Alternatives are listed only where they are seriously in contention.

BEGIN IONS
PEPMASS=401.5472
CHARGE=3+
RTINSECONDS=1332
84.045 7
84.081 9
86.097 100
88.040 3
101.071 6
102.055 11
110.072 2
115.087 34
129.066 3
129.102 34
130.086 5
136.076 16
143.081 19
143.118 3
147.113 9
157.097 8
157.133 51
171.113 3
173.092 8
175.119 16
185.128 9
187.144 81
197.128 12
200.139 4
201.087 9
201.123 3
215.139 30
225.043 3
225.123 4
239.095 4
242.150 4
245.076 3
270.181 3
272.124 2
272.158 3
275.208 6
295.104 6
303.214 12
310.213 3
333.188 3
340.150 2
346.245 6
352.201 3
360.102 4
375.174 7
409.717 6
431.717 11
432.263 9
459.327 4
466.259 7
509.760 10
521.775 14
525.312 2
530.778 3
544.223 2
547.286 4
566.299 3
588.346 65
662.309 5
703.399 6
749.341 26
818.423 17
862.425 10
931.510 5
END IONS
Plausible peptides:
  AAEIDDELAKK (secure)
Explained intensity: 41%
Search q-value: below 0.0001
Measured neutral mass: 1201.620 Da
Stretches of unproven order: D6-E7
Identified fragments: 147.113 y1 | 275.208 y2 | 346.245 y3 | 459.327 y4 | 703.399 y6 | 352.201 y6²⁺ | 818.423 y7 | 409.717 y7²⁺ | 931.510 y8 | 466.259 y8²⁺ | 530.778 y9²⁺ | 566.299 y10²⁺ | 143.081 b2 | 272.124 b3 | 129.102 y1-H2O | 130.086 y1-NH3 | 521.775 y9-H2O²⁺ | 115.087 a2 | 360.102 internal-DDE | 84.045 E-H2O immonium | 84.081 K-NH3 immonium | 86.097 L/I immonium | 88.040 D immonium | 102.055 E immonium

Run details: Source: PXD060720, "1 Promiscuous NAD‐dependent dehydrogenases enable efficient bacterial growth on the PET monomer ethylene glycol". The biological source of the sample is Paracoccus denitrificans SD1. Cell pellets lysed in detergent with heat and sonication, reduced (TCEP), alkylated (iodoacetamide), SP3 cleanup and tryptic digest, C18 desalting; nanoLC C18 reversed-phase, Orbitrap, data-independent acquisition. Sample conditions: material: cells. Digestion enzyme: trypsin. Instrument and fragmentation method: Orbitrap Exploris 480, HCD.